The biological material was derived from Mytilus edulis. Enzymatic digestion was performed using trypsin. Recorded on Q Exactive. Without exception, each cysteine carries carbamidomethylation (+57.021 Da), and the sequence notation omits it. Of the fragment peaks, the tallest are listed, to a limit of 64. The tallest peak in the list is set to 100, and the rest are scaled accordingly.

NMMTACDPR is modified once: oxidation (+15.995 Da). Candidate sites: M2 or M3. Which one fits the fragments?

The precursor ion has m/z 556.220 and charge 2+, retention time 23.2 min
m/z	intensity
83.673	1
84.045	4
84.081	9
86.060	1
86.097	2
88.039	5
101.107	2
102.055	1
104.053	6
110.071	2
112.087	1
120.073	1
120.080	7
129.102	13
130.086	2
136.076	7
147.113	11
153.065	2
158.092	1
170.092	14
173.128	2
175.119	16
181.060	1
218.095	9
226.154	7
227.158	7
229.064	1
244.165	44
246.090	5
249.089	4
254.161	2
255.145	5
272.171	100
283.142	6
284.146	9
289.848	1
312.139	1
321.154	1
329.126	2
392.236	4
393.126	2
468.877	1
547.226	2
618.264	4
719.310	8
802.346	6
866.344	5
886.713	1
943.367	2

The modification must be on M3, not on M2, to fit b2+ at 246.090 and y7+ at 866.344. Answer: M3 (NMM[+15.9949]TACDPR).

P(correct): 0.99
Marked peaks: 88.039 is immonium D | 104.053 is immonium M | 112.087 is immonium R-NH3 | 158.092 is y1-NH3+ | 175.119 is y1+ | 218.095 is a2+ | 229.064 is b2-NH3+ | 246.090 is b2+ | 249.089 is internal M[+15.9949]T | 254.161 is y2-H2O+ | 255.145 is y2-NH3+ | 272.171 is y2+ | 329.126 is b3-CH4SO+ | 393.126 is b3+ | 547.226 is y4+ | 618.264 is y5+ | 719.310 is y6+ | 802.346 is y7-CH4SO+ | 866.344 is y7+